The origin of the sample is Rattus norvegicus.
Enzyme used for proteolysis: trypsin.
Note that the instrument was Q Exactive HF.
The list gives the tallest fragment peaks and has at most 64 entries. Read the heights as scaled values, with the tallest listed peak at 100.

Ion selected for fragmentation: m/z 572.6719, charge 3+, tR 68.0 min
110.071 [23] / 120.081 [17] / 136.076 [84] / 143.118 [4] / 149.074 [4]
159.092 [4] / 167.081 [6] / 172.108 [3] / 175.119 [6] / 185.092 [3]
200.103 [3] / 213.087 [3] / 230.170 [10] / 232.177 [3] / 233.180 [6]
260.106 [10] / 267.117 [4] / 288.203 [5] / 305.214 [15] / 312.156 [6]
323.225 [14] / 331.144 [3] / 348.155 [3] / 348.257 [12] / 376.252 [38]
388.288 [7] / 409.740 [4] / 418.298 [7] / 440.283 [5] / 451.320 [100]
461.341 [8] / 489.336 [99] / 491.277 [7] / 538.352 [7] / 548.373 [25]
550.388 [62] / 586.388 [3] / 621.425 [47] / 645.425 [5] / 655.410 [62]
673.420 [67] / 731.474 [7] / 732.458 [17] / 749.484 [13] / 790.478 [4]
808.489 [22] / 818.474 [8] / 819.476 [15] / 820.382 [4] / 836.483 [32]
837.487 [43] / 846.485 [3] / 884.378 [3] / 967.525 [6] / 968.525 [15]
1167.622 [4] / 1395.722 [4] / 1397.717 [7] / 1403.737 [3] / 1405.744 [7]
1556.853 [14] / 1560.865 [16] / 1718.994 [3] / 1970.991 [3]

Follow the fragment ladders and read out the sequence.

The 3+ precursor ion, m/z 572.6719, has neutral mass 1714.994 Da.

y series read C-terminus first; origin at water plus a proton (19.018):
y1 451.320: +432.302 = K(+304.21)
y2 550.388: +99.068 = V
y3 621.425: +71.037 = A
y4 749.484: +128.059 = Q
Taking the last y ion from MH+ leaves 966.52 = a gap, not read here

b series, N-terminal end first, starting from the mass of a proton (1.007):
b1 376.252: +375.245 = A with the terminal +304.21
b2 489.336: +113.084 = L/I
b3 586.388: +97.052 = P
b4 673.420: +87.032 = S
b5 836.483: +163.063 = Y
b6 967.525: +131.042 = M

Peptide matched to the spectrum: [TMTpro]-AIPSYMQAVK[TMTpro], computed mass 1714.994 Da. The ladders do not distinguish L from I.

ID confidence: 0.99
Assignments:
* 451.320 = y1
* 550.388 = y2
* 621.425 = y3
* 749.484 = y4
* 376.252 = b1
* 489.336 = b2
* 586.388 = b3
* 673.420 = b4
* 836.483 = b5
* 967.525 = b6
* 731.474 = y4-H2O
* 732.458 = y4-NH3
* 655.410 = b4-H2O
* 818.474 = b5-H2O
* 348.257 = a1
* 461.341 = a2
* 645.425 = a4
* 808.489 = a5
* 167.081 = int PS-H2O
* 172.108 = int QA-CO
* 185.092 = int PS
* 200.103 = int QA
* 260.106 = int MQ
* 331.144 = int MQA
* 348.155 = int PSY
* 136.076 = Imm-Y
* 305.214 = tag ion